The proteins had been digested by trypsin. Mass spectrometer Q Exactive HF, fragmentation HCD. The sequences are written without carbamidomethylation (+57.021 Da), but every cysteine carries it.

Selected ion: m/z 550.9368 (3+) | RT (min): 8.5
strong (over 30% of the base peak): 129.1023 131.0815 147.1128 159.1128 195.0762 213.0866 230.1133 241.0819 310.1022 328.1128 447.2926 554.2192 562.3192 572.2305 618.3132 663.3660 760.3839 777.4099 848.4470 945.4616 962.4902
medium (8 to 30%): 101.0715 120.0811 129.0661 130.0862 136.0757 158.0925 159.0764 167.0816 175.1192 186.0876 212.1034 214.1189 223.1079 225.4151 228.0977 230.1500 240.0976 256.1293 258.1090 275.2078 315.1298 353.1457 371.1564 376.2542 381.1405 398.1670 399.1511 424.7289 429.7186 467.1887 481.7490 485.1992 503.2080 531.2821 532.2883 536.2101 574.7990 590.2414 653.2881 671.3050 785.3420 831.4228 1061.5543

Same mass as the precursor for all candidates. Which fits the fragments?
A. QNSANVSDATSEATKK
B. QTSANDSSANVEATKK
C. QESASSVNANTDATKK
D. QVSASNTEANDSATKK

Option C.

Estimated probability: 0.99
Peaks accounted for: a1 at 101.0715, y1-18 at 129.1023, y1-17 at 130.0862, int(SA-28) at 131.0815, y1 at 147.1128, int(NA-28) at 158.0925, int(SA) at 159.0764, int(NA) at 186.0876, int(VN) at 214.1189, a2 at 230.1133, int(TK) at 230.1500, b2-18 at 240.0976, b2-17 at 241.0819, b2 at 258.1090, y2 at 275.2078, b3-17 at 328.1128, y3 at 376.2542, b4-18 at 398.1670, b4-17 at 399.1511, y8^2+ at 424.7289, y4 at 447.2926, y9^2+ at 481.7490, b5-18 at 485.1992, b5 at 503.2080, y10^2+ at 531.2821, y5 at 562.3192, b6-18 at 572.2305, y11^2+ at 574.7990, b6 at 590.2414, y12^2+ at 618.3132, y6 at 663.3660, b7-18 at 671.3050, y7-17 at 760.3839, y7 at 777.4099, b8-18 at 785.3420, y8-17 at 831.4228, y8 at 848.4470, y9-17 at 945.4616, y9 at 962.4902, y10 at 1061.5543